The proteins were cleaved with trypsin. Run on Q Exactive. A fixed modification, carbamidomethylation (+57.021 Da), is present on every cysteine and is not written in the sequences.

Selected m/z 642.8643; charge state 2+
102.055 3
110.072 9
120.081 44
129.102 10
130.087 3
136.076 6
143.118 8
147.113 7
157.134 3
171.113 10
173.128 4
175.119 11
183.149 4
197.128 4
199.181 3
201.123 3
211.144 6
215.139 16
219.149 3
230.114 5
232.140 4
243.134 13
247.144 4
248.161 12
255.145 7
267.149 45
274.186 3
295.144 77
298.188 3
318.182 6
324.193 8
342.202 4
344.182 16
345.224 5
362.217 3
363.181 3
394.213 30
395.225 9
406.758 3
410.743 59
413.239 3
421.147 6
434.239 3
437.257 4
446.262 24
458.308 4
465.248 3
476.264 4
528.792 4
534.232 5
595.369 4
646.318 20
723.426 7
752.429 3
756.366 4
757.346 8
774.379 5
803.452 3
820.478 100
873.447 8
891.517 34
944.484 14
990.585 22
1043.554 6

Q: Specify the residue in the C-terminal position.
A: R, arginine.

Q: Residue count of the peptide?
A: Residue count: 12.

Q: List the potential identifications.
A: FFVAPGAHIIGR (near certain, 99%)

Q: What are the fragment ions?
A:
H immonium	110.072
F immonium	120.081
int VA-CO	143.118
int VA	171.113
y1	175.119
int FV-CO	219.149
y2	232.140
int FV	247.144
a2	267.149
b2	295.144
int FVA	318.182
y3	345.224
y7++	362.217
b3	394.213
y8++	410.743
a4	437.257
y9++	446.262
y4	458.308
b4	465.248
int PGAHI	476.264
y5	595.369
y7	723.426
y8-NH3	803.452
y8	820.478
y9	891.517
y10	990.585